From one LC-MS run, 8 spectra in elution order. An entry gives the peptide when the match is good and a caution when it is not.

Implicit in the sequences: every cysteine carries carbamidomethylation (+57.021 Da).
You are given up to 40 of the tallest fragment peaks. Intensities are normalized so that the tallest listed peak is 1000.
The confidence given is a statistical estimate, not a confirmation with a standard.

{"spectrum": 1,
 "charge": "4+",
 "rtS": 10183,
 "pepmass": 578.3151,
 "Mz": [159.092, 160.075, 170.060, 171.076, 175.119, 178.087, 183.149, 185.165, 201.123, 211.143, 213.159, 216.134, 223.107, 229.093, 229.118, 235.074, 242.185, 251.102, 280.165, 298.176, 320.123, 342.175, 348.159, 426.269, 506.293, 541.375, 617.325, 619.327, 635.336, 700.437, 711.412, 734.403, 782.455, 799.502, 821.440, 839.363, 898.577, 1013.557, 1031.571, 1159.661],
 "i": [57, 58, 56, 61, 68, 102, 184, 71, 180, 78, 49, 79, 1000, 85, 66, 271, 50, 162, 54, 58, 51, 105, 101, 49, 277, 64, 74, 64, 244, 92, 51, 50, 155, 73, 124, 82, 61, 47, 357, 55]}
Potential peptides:
1. SYSM(ox)IVNNLLKPISVEGSSKK (strong)
Mods: oxidation on M4 | Molecular formula: C101H172N26O33S | Precursor mass error: +0.5 ppm | Backbone bonds with an ion: 7 of 20
Marked peaks: 183.149 = PI-28 internal; 185.165 = IV-28 internal; 201.123 = IS internal; 211.143 = PI internal; 213.159 = IV internal; 216.134 = y4-18^2; 223.107 = a2; 229.093 = NN internal; 229.118 = VE internal; 235.074 = SM(ox) internal; 242.185 = LK internal; 251.102 = b2; 280.165 = PIS-18 internal; 298.176 = PIS internal; 320.123 = b3-18; 342.175 = NNL internal; 348.159 = SM(ox)I internal; 426.269 = KPIS internal; 506.293 = y5; 617.325 = y6-18; 635.336 = y6; 734.403 = y7; 821.440 = y8; 1013.557 = y10-18; 1031.571 = y10; 1159.661 = y11

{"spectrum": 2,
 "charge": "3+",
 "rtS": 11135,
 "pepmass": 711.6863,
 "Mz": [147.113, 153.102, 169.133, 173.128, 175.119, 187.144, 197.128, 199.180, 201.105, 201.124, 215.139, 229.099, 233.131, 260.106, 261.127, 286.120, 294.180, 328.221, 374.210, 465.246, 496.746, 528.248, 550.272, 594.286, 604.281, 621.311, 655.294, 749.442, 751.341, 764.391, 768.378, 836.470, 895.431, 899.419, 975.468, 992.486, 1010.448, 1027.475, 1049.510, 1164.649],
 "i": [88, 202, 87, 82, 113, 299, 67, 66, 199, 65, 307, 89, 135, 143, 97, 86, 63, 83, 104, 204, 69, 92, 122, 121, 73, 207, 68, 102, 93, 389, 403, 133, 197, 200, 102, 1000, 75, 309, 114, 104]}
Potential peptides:
1. LNHNAAFMQIPMGLEGNFK picked at isotope +1 (strong)
Mods: none | Molecular formula: C95H146N26O26S2 | Backbone bonds with an ion: 12 of 18
Marked peaks: 147.113 = y1; 201.105 = PM-28 internal; 229.099 = PM internal; 260.106 = MQ internal; 286.120 = PMG internal; 294.180 = y2; 465.246 = y4; 496.746 = y9^2; 528.248 = PMGLE internal; 550.272 = b5; 594.286 = y5; 604.281 = b6-17; 621.311 = b6; 764.391 = y7; 768.378 = b7; 895.431 = y8; 899.419 = b8; 975.468 = y9-17; 992.486 = y9; 1010.448 = b9-17; 1027.475 = b9

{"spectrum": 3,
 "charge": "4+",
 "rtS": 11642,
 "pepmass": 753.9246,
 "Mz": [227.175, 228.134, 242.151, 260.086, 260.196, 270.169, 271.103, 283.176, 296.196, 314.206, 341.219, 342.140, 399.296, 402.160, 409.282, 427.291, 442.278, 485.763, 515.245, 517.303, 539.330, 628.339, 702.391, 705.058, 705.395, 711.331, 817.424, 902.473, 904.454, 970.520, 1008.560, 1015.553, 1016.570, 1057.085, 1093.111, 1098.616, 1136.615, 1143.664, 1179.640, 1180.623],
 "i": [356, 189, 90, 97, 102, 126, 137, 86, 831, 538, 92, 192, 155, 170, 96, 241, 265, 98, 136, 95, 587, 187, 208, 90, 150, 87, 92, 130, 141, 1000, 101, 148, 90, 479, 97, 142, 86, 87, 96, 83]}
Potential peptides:
1. ISIIINSSAPPHTILNELKPEQVEQLK picked at isotope +1 (strong)
2. ISIIIN(deam)SSAPPHTILNELKPEQVEQLK (very weak)
Mods: none | Molecular formula: C135H227N35O42 | Backbone bonds with an ion: 8 of 26
Marked peaks for the first candidate: 227.175 = II internal; 228.134 = IN internal; 242.151 = QL internal; 260.196 = y2; 296.196 = b3-18; 314.206 = b3; 341.219 = IIN internal; 399.296 = a4; 409.282 = b4-18; 427.291 = b4; 485.763 = y8^2; 705.058 = y18^3; 705.395 = y18^3 M+1; 711.331 = PEQVEQ internal; 970.520 = y8; 1008.560 = y17^2; 1057.085 = y18^2; 1098.616 = y9; 1179.640 = y21^2

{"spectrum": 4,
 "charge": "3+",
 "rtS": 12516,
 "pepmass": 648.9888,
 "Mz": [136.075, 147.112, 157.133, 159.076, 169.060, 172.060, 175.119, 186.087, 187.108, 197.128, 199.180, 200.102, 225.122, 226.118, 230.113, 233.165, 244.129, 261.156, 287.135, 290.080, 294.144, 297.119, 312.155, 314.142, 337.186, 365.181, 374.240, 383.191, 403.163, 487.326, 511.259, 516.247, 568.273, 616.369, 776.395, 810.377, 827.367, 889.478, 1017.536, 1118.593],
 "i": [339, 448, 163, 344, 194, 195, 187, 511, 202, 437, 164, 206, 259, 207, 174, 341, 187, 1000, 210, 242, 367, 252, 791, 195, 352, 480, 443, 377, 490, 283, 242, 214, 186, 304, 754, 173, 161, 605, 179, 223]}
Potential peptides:
1. (pyro)-QLSAQGQMTQLCELINK (very strong)
Mods: cyclisation to pyroglutamate on the N-terminus | Molecular formula: C81H137N23O28S2 | Precursor mass error: +0.0 ppm | Backbone bonds with an ion: 14 of 16
Marked peaks: 147.112 = y1; 159.076 = SA internal; 186.087 = QG internal; 197.128 = a2; 200.102 = AQ internal; 225.122 = b2; 230.113 = TQ internal; 244.129 = y2-17; 261.156 = y2; 287.135 = SAQ internal; 290.080 = CE internal; 294.144 = b3-18; 312.155 = b3; 365.181 = b4-18; 374.240 = y3; 383.191 = b4; 403.163 = LCE internal; 487.326 = y4; 511.259 = b5; 516.247 = LCEL internal; 568.273 = b6; 616.369 = y5; 776.395 = y6; 827.367 = b8; 889.478 = y7; 1017.536 = y8; 1118.593 = y9

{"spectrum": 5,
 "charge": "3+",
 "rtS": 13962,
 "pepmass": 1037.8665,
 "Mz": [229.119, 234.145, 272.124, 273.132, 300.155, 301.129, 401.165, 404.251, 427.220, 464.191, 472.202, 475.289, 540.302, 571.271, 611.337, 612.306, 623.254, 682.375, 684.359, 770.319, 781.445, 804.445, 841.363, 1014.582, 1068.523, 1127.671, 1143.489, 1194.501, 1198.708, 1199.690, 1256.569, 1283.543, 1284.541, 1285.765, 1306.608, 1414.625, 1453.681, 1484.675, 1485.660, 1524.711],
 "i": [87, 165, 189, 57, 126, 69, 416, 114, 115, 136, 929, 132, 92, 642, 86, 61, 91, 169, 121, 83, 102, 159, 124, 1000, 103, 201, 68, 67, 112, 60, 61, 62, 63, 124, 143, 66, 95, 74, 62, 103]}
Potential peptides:
1. (carb)-EVEAVIPDHCIFASNTSALPISEIAAVSK (strong)
Mods: carbamylation on the N-terminus | Molecular formula: C136H219N35O46S | Precursor mass error: +5.9 ppm | Backbone bonds with an ion: 15 of 28
Marked peaks: 229.119 = VE internal; 234.145 = y2; 272.124 = b2; 300.155 = VEA internal; 401.165 = b3; 404.251 = y4; 427.220 = PISE internal; 472.202 = b4; 475.289 = y5; 540.302 = PISEI internal; 571.271 = b5; 611.337 = PISEIA internal; 684.359 = b6; 804.445 = y8; 1014.582 = y10; 1127.671 = y11; 1198.708 = y12; 1306.608 = b11; 1453.681 = b12; 1524.711 = b13

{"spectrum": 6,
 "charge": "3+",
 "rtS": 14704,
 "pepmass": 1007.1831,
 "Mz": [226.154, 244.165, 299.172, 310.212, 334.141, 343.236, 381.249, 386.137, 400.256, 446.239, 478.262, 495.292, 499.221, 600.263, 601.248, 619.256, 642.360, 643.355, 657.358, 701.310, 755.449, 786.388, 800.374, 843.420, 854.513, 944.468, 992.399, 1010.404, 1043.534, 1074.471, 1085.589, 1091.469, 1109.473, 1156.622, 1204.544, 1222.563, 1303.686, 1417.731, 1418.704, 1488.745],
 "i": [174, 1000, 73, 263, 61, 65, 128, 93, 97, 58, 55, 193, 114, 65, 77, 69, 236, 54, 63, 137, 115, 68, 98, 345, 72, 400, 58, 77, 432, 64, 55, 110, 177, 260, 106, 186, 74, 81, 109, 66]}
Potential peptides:
1. MSVSMTMNGAVIPVLANFIVTGEEQGVPK (very strong)
Mods: none | Molecular formula: C132H219N33O41S3 | Precursor mass error: +1.5 ppm | Backbone bonds with an ion: 16 of 28
Marked peaks: 226.154 = y2-18; 244.165 = y2; 299.172 = LAN internal; 310.212 = VIP internal; 343.236 = y3; 381.249 = AVIP internal; 400.256 = y4; 446.239 = LANF internal; 495.292 = PVLAN internal; 619.256 = b6-18; 642.360 = PVLANF internal; 657.358 = y6; 786.388 = y7; 843.420 = y8; 944.468 = y9; 992.399 = b10-18; 1010.404 = b10; 1043.534 = y10; 1091.469 = b11-18; 1109.473 = b11; 1156.622 = y11; 1204.544 = b12-18; 1222.563 = b12; 1303.686 = y12; 1417.731 = y13; 1418.704 = b14; 1488.745 = y14

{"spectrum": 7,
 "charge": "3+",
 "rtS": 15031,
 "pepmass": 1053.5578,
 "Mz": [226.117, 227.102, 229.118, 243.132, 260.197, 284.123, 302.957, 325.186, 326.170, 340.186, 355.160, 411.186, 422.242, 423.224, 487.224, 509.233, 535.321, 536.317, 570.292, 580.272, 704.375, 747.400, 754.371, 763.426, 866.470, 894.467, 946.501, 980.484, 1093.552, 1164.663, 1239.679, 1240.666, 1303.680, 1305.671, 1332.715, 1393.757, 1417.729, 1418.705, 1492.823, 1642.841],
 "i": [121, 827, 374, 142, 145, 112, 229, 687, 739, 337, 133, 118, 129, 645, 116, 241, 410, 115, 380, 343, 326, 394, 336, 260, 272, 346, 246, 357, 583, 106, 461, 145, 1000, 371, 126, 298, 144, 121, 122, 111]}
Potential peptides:
1. DIPIPNLPPLDFPSPELPLM(ox)ELSEDILK (strong)
Mods: oxidation on M20 | Molecular formula: C146H232N30O45S | Precursor mass error: +0.2 ppm | Backbone bonds with an ion: 11 of 27
Marked peaks: 229.118 = b2; 260.197 = y2; 325.186 = IPN internal; 326.170 = b3; 340.186 = PEL internal; 411.186 = PSPE internal; 423.224 = PPLD internal; 487.224 = PLM(ox)E internal; 535.321 = PIPNL internal; 536.317 = b5; 570.292 = PPLDF internal; 704.375 = y6; 763.426 = b7; 946.501 = y8; 1093.552 = y9; 1239.679 = y11-64; 1303.680 = y11; 1332.715 = b12; 1642.841 = y14

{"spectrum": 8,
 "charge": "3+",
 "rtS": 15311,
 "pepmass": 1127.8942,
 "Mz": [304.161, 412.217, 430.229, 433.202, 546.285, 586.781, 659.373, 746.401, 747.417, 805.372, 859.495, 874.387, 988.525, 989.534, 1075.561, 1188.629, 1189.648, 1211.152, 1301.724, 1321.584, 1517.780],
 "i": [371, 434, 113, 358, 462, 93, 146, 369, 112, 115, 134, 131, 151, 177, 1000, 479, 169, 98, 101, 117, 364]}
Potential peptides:
1. VQTTPDYSPQEAFTNAITDLISELSLLEER picked at isotope +1 (very weak)
2. VQTTPDYSPQEAFTN(deam)AITDLISELSLLEER (very weak)
3. VQTTPDYSPQ(deam)EAFTNAITDLISELSLLEER (very weak)
Marked peaks for the first candidate: 304.161 = y2; 412.217 = b4-18; 430.229 = b4; 433.202 = y3; 546.285 = y4; 659.373 = y5; 746.401 = y6; 805.372 = b7; 859.495 = y7; 874.387 = b8-18; 988.525 = y8; 989.534 = y8 M+1; 1075.561 = y9; 1188.629 = y10; 1301.724 = y11; 1517.780 = y13

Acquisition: Organism(s): Homo sapiens. Experimental condition: material: cell line; strain: OVSAHO. The protease here was trypsin. These are HCD spectra.